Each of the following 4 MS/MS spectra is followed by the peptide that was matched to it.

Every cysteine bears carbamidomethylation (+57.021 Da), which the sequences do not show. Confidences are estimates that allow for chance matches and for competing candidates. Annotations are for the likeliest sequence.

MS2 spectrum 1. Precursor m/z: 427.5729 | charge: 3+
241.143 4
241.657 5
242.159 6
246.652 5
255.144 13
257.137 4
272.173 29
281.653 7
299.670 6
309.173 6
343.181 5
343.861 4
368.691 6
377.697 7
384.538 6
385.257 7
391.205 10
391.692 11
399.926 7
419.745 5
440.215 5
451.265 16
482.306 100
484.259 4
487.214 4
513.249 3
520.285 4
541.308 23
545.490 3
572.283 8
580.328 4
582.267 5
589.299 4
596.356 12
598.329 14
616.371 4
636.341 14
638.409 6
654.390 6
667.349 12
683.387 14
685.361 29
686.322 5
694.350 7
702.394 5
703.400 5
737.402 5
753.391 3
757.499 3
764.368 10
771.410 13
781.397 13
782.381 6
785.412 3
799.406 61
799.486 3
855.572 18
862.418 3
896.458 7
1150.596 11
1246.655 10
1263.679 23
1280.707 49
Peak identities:
- y2, 272.173
- y3, 385.257
- y4, 482.306
- y4++, 241.657
- y5, 596.356
- y6, 683.387
- y8++, 484.259
- b3, 451.265
- b4, 598.329
- b4++, 299.670
- b5, 685.361
- b5++, 343.181
- b6, 799.406
- b7, 896.458
- y2-NH3, 255.144
- y9-NH3, 1150.596
- b4-H2O, 580.328
- b5-H2O, 667.349
- b6-H2O, 781.397
- b6-NH3, 782.381
- b6-H2O++, 391.205
- b6-NH3++, 391.692
- b7-NH3++, 440.215
- a6, 771.410
- precursor, 1280.707
- int(K[+72.0211]HFS), 572.283
Peptide candidates:
1. LK[+72.0211]HFSNPIPR	high
Error: -5.3 ppm; Backbone bonds with an ion: 7 of 9; Protein's organism: Mus musculus

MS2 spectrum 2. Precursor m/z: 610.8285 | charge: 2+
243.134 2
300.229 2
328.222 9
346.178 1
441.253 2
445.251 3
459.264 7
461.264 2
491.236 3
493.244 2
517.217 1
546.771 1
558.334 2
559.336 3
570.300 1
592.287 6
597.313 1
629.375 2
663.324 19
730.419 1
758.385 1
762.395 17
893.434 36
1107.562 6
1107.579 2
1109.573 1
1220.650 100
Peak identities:
- y4, 491.236
- y5, 592.287
- y6, 663.324
- y7, 762.395
- y8, 893.434
- y9, 1107.562
- b2, 328.222
- b3, 459.264
- b4, 558.334
- b5, 629.375
- b6, 730.419
- b3-H2O, 441.253
- a2, 300.229
- precursor, 1220.650
- int(K[+86.0368]M), 346.178
- int(K[+86.0368]MV), 445.251
Peptide candidates:
1. IK[+86.0368]MVATGVCR	high
Error: +0.6 ppm; Backbone bonds with an ion: 6 of 9; Protein's organism: Mus musculus

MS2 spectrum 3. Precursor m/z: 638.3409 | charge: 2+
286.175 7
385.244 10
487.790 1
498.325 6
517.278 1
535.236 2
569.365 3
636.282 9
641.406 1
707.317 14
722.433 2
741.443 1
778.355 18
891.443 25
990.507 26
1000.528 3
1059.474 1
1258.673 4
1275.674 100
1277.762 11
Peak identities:
- y5, 535.236
- y6, 636.282
- y7, 707.317
- y8, 778.355
- y9, 891.443
- y10, 990.507
- b2, 286.175
- b3, 385.244
- b4, 498.325
- b5, 569.365
- b7, 741.443
- b10, 1000.528
- precursor, 1275.674
Peptide candidates:
1. AK[+86.0368]VIAATGSDEK	high
Error: -3.6 ppm; Backbone bonds with an ion: 7 of 11; Protein's organism: Mus musculus

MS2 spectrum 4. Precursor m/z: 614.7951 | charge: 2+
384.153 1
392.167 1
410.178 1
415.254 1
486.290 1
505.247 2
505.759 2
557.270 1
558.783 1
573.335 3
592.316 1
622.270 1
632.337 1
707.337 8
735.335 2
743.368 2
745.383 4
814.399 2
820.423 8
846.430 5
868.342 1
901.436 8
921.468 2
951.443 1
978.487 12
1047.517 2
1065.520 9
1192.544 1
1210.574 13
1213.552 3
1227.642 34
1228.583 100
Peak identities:
- y4, 592.316
- y5, 707.337
- y6, 820.423
- y7, 921.468
- y8, 978.487
- y9, 1065.520
- b8, 868.342
- y3-NH3, 415.254
- y9-H2O, 1047.517
- precursor, 1228.583
Peptide candidates:
1. YSGTLDCAK[+86.0368]K	high
Error: -4.0 ppm; Backbone bonds with an ion: 7 of 9; Protein's organism: Mus musculus

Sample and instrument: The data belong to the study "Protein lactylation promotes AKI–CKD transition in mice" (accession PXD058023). Organism: Mus musculus. Enzyme used for proteolysis: trypsin. The peptides were measured on timsTOF Pro. Charge deconvolution was applied to those fragments whose charge was readable.